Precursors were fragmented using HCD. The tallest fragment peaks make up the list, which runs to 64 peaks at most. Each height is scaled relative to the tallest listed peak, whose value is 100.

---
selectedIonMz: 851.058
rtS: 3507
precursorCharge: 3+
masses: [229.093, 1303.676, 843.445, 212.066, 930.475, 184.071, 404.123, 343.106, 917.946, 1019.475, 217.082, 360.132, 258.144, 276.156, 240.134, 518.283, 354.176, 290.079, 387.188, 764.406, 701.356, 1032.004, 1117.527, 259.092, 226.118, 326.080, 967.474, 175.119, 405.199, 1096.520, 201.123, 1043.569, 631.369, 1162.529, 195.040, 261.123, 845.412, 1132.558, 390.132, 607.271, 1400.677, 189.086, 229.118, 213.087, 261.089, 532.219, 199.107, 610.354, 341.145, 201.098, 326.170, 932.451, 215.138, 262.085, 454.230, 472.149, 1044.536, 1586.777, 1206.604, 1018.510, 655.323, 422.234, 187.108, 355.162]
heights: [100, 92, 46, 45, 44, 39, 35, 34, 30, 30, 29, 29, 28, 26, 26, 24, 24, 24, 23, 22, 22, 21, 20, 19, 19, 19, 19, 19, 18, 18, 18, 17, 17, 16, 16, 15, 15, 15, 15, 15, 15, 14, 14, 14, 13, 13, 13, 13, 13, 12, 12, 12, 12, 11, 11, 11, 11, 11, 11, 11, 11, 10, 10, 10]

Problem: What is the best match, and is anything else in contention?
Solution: NNMEEVC[+57.0215]GGEKPYLSPDILEEK
How sure: firm

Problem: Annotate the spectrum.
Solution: a2 (201.098); int LS (201.123); b2-NH3 (212.066); int PD (213.087); b2 (229.093); int EV (229.118); y2-H2O (258.144); int EE (259.092); int ME (261.089); int PY (261.123); y2 (276.156); int PDI (326.170); b3-NH3 (343.106); b3 (360.132); y3-H2O (387.188); int MEE (390.132); int C[+57.0215]GGE (404.123); y3 (405.199); y7²⁺ (422.234); b4-NH3 (472.149); y4 (518.283); y5 (631.369); y7 (843.445); y16²⁺ (917.946); y8 (930.475); y17²⁺ (967.474); y18²⁺ (1032.004); y9 (1043.569); y19²⁺ (1096.520); y10 (1206.604); y11 (1303.676)